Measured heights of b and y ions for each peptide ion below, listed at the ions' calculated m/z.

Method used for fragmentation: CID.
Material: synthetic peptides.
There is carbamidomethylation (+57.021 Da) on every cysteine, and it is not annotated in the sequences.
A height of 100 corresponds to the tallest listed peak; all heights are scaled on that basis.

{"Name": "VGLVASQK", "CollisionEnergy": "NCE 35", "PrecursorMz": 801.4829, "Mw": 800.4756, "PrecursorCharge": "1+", "data": [[270.181,25,"b3"],[275.171,13,"y2"],[362.203,94,"y3"],[369.250,19,"b4"],[433.241,100,"y4"],[440.287,34,"b5"],[527.319,17,"b6"],[532.309,53,"y5"],[645.393,39,"y6"],[655.377,57,"b7"],[702.414,21,"y7"]]}

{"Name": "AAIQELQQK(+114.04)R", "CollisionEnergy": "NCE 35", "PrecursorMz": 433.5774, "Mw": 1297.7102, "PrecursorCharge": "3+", "data": [[143.081,4,"b2"],[175.119,2,"y1"],[256.166,3,"b3"],[337.191,5,"y4(2+)"],[384.224,1,"b4"],[393.733,4,"y5(2+)"],[417.257,2,"y2"],[458.254,6,"y6(2+)"],[513.267,20,"b5"],[522.283,22,"y7(2+)"],[545.315,5,"y3"],[578.825,100,"y8(2+)"],[614.344,12,"y9(2+)"],[626.351,3,"b6"],[673.374,1,"y4"],[754.409,1,"b7"]]}

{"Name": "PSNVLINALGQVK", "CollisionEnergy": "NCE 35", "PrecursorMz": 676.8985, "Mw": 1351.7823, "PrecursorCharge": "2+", "data": [[246.181,6,"y2"],[299.135,15,"b3"],[374.240,3,"y3"],[398.203,29,"b4"],[431.261,35,"y4"],[511.287,30,"b5"],[544.345,16,"y5"],[584.856,4,"y11(2+)"],[615.382,19,"y6"],[624.372,33,"b6"],[628.372,3,"y12(2+)"],[729.425,79,"y7"],[738.414,4,"b7"],[809.452,7,"b8"],[842.509,92,"y8"],[922.536,13,"b9"],[955.594,100,"y9"],[979.557,5,"b10"],[1054.662,12,"y10"],[1107.616,10,"b11"],[1168.705,13,"y11"],[1206.684,14,"b12"],[1255.737,5,"y12"]]}

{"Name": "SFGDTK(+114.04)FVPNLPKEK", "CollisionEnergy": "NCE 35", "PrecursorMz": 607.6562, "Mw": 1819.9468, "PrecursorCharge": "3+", "data": [[235.108,4,"b2"],[404.250,4,"y3"],[407.156,2,"b4"],[413.245,31,"y7(2+)"],[462.779,4,"y8(2+)"],[498.743,3,"b8(2+)"],[501.303,9,"y4"],[508.204,2,"b5"],[536.313,2,"y9(2+)"],[614.387,2,"y5"],[657.382,2,"y10(2+)"],[660.833,1,"b11(2+)"],[707.906,9,"y11(2+)"],[728.430,4,"y6"],[750.342,2,"b6"],[765.420,4,"y12(2+)"],[793.930,100,"y13(2+)"],[825.483,31,"y7"],[837.928,2,"b14(2+)"],[867.465,2,"y14(2+)"],[897.410,5,"b7"],[924.551,1,"y8"],[996.479,10,"b8"]]}

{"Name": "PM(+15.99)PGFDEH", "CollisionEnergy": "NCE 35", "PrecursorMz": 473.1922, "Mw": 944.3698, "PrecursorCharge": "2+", "data": [[156.077,14,"y1"],[245.095,46,"b2"],[285.119,12,"y2"],[342.148,1,"b3"],[351.148,3,"y6(2+)"],[399.170,2,"b4"],[400.146,5,"y3"],[424.666,4,"y7(2+)"],[546.238,5,"b5"],[547.215,4,"y4"],[604.236,2,"y5"],[661.265,21,"b6"],[701.289,100,"y6"],[790.308,7,"b7"]]}